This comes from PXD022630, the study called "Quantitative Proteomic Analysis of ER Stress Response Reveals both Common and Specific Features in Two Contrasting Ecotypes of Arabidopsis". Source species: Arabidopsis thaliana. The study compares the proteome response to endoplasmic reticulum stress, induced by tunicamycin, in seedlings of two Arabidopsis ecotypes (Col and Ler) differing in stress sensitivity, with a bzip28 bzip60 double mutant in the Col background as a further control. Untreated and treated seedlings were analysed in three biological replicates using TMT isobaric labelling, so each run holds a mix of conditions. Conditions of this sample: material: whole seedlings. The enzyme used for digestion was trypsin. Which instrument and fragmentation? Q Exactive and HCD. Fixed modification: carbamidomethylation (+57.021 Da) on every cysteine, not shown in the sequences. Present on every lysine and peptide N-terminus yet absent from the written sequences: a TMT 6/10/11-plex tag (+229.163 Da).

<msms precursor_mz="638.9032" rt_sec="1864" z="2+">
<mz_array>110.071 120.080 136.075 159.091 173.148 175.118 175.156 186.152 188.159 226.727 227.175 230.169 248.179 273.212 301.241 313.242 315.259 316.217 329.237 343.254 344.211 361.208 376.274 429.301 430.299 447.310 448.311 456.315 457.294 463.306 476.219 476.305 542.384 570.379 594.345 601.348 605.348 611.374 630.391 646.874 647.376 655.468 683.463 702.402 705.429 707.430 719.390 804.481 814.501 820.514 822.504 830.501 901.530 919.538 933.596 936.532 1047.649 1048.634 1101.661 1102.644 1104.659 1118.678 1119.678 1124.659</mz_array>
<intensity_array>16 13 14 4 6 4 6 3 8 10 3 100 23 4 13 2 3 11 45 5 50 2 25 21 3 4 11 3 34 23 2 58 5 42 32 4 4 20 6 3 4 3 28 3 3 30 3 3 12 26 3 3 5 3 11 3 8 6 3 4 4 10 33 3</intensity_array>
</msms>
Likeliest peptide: NILLMSK [0.99]
Modified residues: only the fixed ones
Mass error: -5.6 ppm
Matched intensity: 55%
Bond coverage: 6 of 6
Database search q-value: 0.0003
Protein: Pyruvate kinase (AXX17_At5g55530, A0A178UH02)
Species: Arabidopsis thaliana
Order not shown by the fragments: none
Peaks accounted for:
internal IL	227.175
whole tag	230.169
a1	316.217
b1	344.211
y1	376.274
a2	429.301
a2 M+1	430.299
b2	457.294
y2	463.306
a3	542.384
b3	570.379
y3	594.345
parent-NH3++	630.391
a4	655.468
b4	683.463
y4	707.430
b5	814.501
y5	820.514
b6	901.530
y6	933.596